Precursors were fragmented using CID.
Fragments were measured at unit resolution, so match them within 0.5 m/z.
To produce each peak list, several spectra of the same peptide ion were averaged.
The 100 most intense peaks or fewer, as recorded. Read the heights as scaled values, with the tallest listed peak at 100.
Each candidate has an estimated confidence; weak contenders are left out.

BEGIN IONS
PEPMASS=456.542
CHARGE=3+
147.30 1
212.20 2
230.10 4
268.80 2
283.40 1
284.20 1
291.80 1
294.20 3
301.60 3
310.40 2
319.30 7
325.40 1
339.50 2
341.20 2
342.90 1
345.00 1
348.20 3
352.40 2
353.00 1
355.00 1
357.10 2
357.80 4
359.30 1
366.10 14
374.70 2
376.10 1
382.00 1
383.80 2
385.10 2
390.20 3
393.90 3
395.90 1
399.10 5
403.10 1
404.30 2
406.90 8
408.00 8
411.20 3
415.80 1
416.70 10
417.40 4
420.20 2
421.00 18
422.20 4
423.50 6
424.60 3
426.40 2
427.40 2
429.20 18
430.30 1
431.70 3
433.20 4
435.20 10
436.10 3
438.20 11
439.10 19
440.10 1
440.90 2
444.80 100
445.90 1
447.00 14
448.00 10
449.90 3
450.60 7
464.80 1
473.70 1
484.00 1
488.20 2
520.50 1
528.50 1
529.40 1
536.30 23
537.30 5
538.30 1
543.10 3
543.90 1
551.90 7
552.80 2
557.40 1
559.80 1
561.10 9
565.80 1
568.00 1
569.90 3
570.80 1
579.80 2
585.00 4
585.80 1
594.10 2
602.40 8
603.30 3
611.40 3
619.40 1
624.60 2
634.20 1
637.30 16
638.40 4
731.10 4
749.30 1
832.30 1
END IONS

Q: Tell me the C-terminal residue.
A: K = lysine.

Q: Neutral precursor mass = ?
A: Neutral mass: 1366.604 Da; formula: (m/z − 1.00728) × 3.

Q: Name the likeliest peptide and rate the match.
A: TKEENETNQM(ox)K, confident

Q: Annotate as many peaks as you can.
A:
y(2): 294.20
y(4): 536.30
y(5): 637.30
y(5) 2+: 319.30
y(6) 2+: 383.80
y(9) 2+: 569.90
b(2): 230.10
b(4): 488.20
b(5) 2+: 301.60
b(6) 2+: 366.10
b(7) 2+: 416.70
b(10) 2+: 611.40
y(4) M+1: 537.30
y(5) M+1: 638.40

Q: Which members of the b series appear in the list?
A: b2, b4, b5, b6, b7 and b10.

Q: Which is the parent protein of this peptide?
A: Uncharacterized ABC transporter ATP-binding protein C16H5.08c (SPBC16H5.08c, O42943), residues 309 to 319.

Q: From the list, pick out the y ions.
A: y2, y4, y5, y6 and y9.

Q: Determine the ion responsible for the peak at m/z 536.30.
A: Ion: y(4). m/z: 536.30. Corresponds to the last 4 residues (NQMK), charge 1+.